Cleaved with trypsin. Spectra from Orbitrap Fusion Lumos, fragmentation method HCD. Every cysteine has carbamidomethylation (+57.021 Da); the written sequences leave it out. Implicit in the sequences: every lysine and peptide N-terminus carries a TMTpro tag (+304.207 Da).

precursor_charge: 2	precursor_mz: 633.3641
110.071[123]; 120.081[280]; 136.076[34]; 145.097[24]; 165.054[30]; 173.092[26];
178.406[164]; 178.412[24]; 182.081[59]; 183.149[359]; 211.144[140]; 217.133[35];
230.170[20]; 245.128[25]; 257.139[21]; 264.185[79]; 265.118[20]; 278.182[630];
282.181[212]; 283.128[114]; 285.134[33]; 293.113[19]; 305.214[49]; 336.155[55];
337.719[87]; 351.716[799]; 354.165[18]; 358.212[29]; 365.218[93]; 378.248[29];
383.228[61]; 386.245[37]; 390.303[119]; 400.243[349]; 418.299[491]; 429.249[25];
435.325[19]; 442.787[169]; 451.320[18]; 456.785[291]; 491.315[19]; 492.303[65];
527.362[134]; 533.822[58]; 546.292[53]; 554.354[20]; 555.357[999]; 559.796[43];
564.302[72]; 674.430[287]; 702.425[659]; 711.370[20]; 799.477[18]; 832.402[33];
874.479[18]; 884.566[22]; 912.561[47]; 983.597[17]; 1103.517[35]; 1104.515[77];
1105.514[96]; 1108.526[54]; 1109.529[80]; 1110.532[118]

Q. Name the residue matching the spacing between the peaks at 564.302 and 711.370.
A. The separation is 147.068, consistent with phenylalanine (F) at residue mass 147.068.

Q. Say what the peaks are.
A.
110.071	imm. H
120.081	imm. F
136.076	imm. Y
145.097	int AT-CO
173.092	int AT
182.081	y1
183.149	int PL-CO
211.144	int PL
217.133	int FP-CO
245.128	int FP
257.139	int HF-CO
265.118	y2-H2O
282.181	int PLA
283.128	y2
285.134	int HF
305.214	tag ion
336.155	y3-H2O
354.165	y3
358.212	int FPL
383.228	int PLAT
390.303	a1
400.243	b4 2+
418.299	b1
429.249	int FPLA
456.785	b5 2+
492.303	b6 2+
527.362	a2
533.822	b7-H2O 2+
546.292	y5-H2O
555.357	b2
564.302	y5
674.430	a3
702.425	b3
711.370	y6
799.477	b4
884.566	a5
912.561	b5
983.597	b6

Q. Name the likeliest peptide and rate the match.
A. IHFPLATY
How sure: almost certain

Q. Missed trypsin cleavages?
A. Missed sites: 0.